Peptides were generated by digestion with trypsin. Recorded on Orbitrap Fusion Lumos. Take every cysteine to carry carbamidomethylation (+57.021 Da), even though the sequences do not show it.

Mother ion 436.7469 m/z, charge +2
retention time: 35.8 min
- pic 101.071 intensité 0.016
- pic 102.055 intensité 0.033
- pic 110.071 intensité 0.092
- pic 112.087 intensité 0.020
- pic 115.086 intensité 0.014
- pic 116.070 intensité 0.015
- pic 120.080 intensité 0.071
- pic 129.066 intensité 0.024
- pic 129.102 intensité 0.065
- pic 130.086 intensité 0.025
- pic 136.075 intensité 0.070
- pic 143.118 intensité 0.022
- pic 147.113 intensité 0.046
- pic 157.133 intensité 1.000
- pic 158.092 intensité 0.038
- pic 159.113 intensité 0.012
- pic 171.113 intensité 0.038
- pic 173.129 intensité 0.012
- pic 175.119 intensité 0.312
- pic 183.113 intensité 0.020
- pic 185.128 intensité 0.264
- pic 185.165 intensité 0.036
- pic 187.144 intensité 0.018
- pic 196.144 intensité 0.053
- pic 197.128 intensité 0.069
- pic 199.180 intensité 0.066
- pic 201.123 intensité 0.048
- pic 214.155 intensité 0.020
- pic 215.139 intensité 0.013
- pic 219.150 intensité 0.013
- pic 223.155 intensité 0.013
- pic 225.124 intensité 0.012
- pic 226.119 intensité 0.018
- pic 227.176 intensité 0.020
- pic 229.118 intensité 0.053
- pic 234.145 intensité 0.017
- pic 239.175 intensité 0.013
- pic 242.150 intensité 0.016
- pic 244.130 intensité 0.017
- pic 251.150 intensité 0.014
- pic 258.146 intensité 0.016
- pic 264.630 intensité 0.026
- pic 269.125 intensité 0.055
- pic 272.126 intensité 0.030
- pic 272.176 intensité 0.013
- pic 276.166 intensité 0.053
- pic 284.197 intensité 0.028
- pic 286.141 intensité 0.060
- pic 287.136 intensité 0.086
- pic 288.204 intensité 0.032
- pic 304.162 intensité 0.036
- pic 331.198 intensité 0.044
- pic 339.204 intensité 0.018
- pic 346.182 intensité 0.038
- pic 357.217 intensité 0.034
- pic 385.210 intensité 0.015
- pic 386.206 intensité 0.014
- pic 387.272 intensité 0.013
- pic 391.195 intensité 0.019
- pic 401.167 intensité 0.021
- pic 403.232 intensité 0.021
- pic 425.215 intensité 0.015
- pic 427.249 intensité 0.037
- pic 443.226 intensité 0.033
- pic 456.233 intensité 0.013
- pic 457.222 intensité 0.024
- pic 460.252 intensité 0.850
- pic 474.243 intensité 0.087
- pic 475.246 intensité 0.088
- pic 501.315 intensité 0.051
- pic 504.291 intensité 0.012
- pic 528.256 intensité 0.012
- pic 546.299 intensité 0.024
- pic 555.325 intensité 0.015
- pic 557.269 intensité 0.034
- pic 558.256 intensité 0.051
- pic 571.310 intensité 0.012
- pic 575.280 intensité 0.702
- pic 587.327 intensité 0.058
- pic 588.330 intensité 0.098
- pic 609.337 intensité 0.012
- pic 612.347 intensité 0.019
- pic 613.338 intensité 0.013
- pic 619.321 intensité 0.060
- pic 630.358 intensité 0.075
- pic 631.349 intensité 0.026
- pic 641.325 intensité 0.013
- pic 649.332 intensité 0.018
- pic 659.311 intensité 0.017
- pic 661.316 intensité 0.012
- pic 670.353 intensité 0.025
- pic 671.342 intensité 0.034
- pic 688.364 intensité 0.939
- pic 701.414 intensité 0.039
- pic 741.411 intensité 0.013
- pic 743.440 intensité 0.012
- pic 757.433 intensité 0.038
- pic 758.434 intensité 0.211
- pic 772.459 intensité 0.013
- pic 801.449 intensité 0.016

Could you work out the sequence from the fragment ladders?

For precursor m/z 436.7469 and charge 2+: neutral mass 871.479 Da.

y series (read from the C-terminus; start 19.018, water plus a proton):
y1 175.119: +156.101 = R
y2 304.162: +129.043 = E
y3 403.232: +99.070 = V
y4 460.252: +57.020 = G
y5 575.280: +115.028 = D
y6 688.364: +113.084 = L/I
y7 801.449: +113.085 = L/I
Whole peptide (MH+) minus the last y ion: 71.04 = A

It matches AIIDGVER, which is 871.476 Da by calculation. Telling L from I takes more than these masses.

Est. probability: 99%
Peak identities:
102.06	immonium E
112.09	immonium R-NH3
157.13	a(2)
158.09	y(1)-NH3
175.12	y(1)
185.13	b(2)
199.18	internal-II-CO
201.12	internal-ID-CO
227.18	internal-II
229.12	internal-ID
272.13	internal-DGV
286.14	internal-IDG
287.14	y(2)-NH3
304.16	y(2)
385.21	internal-IDGV
386.21	y(3)-NH3
401.17	internal-DGVE
403.23	y(3)
443.23	y(4)-NH3
460.25	y(4)
557.27	y(5)-H2O
558.26	y(5)-NH3
575.28	y(5)
670.35	y(6)-H2O
671.34	y(6)-NH3
688.36	y(6)
801.45	y(7)
Apparently also in the isolation window: IGLIQGNR/2 at m/z 435.76, with b(2) 171.11, b(3) 284.20, y(3) 346.18, y(4) 474.24, y(5) 587.33, y(7) 757.43